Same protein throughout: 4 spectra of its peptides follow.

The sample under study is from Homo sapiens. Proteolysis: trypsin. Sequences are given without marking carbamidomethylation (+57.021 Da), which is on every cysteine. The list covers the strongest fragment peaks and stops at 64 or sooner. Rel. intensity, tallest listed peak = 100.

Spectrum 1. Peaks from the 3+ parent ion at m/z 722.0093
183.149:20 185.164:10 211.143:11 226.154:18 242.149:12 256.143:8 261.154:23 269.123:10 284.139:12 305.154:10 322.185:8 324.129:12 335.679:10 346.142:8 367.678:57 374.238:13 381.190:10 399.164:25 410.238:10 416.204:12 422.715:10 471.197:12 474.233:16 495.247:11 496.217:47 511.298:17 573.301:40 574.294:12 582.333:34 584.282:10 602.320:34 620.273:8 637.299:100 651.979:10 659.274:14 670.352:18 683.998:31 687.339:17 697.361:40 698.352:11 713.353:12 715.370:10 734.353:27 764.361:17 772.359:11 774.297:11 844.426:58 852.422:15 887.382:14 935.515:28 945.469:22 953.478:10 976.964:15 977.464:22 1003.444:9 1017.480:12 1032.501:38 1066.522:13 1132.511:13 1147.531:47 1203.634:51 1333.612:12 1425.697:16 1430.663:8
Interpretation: KPTM(+15.99)YPPWDSTFDAHINK [firm]
Fragment matches:
mz,ion
261.154,y2
374.238,y3
511.298,y4
582.333,y5
697.361,y6
844.426,y7
422.715,y7++
945.469,y8
1032.501,y9
1147.531,y10
1333.612,y11
1430.663,y12
764.361,y13++
226.154,b2
474.233,b4
637.299,b5
734.353,b6
367.678,b6++
416.204,b7++
1017.480,b8
1132.511,b9
410.238,b4-CH4SO
573.301,b5-CH4SO
620.273,b5-NH3
670.352,b6-CH4SO
953.478,b8-CH4SO
887.382,b15-NH3++
256.143,int PW-CO
284.139,int PW
322.185,int AHI
324.129,int DAH
346.142,int PTM(+15.99)
381.190,int PPW
399.164,int PWD
471.197,int FDAH
496.217,int PPWD

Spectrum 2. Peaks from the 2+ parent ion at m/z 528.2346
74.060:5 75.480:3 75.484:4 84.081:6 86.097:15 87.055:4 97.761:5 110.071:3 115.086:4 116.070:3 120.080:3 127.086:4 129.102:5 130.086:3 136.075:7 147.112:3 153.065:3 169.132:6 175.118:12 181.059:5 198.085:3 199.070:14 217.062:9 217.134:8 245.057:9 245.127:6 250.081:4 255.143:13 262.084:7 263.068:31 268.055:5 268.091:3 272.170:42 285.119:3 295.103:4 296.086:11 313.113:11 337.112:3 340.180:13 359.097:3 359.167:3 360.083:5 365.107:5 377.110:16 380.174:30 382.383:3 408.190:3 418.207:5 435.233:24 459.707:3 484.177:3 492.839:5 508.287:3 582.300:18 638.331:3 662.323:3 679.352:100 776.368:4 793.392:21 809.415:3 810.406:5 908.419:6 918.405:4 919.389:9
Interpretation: M(+15.99)DNPFYPR [firm]
Fragment matches:
mz,ion
175.118,y1
272.170,y2
435.233,y3
582.300,y4
679.352,y5
340.180,y5++
793.392,y6
908.419,y7
263.068,b2
377.110,b3
255.143,y2-NH3
418.207,y3-NH3
662.323,y5-NH3
776.368,y6-NH3
199.070,b2-CH4SO
245.057,b2-H2O
313.113,b3-CH4SO
359.097,b3-H2O
360.083,b3-NH3
217.134,int PF-CO
245.127,int PF
359.167,int NPF
408.190,int PFY
87.055,N immonium
120.080,F immonium
136.075,Y immonium

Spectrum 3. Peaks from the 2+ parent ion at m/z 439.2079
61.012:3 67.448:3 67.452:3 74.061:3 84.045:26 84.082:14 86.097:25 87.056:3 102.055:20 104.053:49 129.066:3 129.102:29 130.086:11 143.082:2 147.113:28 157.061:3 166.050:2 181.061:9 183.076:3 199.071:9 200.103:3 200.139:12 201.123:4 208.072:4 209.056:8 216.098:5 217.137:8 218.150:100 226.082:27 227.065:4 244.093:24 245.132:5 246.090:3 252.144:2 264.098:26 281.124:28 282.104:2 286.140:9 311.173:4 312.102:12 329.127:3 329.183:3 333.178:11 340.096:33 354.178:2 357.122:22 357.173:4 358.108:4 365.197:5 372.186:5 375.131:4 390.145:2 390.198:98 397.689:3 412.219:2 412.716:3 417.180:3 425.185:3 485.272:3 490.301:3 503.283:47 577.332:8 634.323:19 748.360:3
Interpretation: ENMLGDAK [firm]
Fragment matches:
mz,ion
147.113,y1
218.150,y2
333.178,y3
390.198,y4
503.283,y5
252.144,y5++
634.323,y6
748.360,y7
244.093,b2
375.131,b3
129.102,y1-H2O
130.086,y1-NH3
200.139,y2-H2O
201.123,y2-NH3
372.186,y4-H2O
485.272,y5-H2O
226.082,b2-H2O
227.065,b2-NH3
357.122,b3-H2O
358.108,b3-NH3
102.055,a1
216.098,a2
217.137,int ML-CO
245.132,int ML
246.090,int NM
286.140,int LGD
417.180,int MLGD
84.045,E-H2O immonium
84.082,K-NH3 immonium
86.097,L/I immonium
87.056,N immonium
104.053,M immonium

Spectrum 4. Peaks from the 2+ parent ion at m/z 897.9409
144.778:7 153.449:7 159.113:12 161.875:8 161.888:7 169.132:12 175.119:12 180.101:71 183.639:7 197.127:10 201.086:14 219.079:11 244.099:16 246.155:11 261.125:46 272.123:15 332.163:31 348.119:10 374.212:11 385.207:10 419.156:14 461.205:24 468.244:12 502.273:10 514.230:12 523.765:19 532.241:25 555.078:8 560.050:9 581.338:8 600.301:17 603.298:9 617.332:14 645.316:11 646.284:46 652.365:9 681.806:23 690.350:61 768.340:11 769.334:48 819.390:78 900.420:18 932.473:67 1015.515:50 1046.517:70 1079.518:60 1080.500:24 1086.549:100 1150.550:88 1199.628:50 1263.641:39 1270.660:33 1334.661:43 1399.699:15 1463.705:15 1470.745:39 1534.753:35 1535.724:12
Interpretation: LM(+15.99)AEALAM(+15.99)IESTQQAR [firm]
Fragment matches:
mz,ion
175.119,y1
246.155,y2
374.212,y3
502.273,y4
690.350,y6
819.390,y7
932.473,y8
1079.518,y9
1150.550,y10
1263.641,y11
1334.661,y12
1463.705,y13
1534.753,y14
261.125,b2
332.163,b3
461.205,b4
532.241,b5
645.316,b6
1015.515,y9-CH4SO
1086.549,y10-CH4SO
1199.628,y11-CH4SO
1470.745,y14-CH4SO
197.127,b2-CH4SO
468.244,b5-CH4SO
514.230,b5-H2O
652.365,b7-CH4SO
617.332,a6
201.086,int AE
219.079,int M(+15.99)A
272.123,int AEA
348.119,int M(+15.99)AE
385.207,int AEAL
419.156,int M(+15.99)AEA

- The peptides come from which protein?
  Protein kinase C theta type (PRKCQ, Q04759).

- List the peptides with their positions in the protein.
  KPTMYPPWDSTFDAHINK (49-66), LMAEALAMIESTQQAR (287-302), ENMLGDAK (528-535), MDNPFYPR (593-600).

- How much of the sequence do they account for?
  Sequence coverage: 50/706 residues, 7%.